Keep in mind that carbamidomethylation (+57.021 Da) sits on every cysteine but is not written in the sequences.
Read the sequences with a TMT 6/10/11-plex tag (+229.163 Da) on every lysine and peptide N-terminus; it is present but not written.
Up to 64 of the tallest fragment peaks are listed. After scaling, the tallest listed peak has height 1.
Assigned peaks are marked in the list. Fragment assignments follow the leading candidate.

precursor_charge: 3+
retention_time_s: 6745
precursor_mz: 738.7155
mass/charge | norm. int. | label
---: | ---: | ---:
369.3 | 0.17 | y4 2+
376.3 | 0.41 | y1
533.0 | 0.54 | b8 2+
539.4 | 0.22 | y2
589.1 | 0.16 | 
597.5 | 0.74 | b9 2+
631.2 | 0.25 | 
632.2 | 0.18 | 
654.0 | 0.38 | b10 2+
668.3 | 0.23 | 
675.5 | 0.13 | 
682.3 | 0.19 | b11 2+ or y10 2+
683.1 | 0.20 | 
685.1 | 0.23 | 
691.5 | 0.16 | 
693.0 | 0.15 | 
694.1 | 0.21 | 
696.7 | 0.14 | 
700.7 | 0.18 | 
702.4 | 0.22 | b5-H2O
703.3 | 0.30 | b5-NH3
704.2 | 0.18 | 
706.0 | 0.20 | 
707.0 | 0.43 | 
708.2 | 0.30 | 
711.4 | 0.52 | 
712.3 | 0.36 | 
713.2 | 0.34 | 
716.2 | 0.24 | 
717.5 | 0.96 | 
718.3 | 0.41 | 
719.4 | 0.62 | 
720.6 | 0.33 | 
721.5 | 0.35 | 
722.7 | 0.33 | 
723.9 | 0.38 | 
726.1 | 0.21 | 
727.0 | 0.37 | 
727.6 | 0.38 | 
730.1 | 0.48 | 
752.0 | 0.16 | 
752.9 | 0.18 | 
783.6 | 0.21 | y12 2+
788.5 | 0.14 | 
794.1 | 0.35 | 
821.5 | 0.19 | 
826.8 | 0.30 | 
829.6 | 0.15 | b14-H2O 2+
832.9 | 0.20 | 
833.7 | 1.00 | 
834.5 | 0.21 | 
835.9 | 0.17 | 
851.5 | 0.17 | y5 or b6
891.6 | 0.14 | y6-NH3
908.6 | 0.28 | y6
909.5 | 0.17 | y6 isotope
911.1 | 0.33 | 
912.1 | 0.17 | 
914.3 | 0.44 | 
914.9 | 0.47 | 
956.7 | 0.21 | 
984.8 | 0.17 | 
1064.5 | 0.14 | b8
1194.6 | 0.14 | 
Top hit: M(ox)TNGAMNVEIGNPTYK
Conf.: low
Competing matches: MTNGAM(ox)NVEIGNPTYK, low
Protein: Prolow-density lipoprotein receptor-related protein 1 (Lrp1, Q91ZX7); Protein positions: 4460-4475; Protein's organism: Mus musculus; Precursor neutral mass: 2213.125 Da

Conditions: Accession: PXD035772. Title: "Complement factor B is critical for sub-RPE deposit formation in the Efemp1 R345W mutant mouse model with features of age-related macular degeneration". The sample originates from Mus musculus. Proteolysis: trypsin. MS2 spectra: CID, acquired on Orbitrap Fusion Lumos. MS2 resolution: low (0.5 m/z tolerance).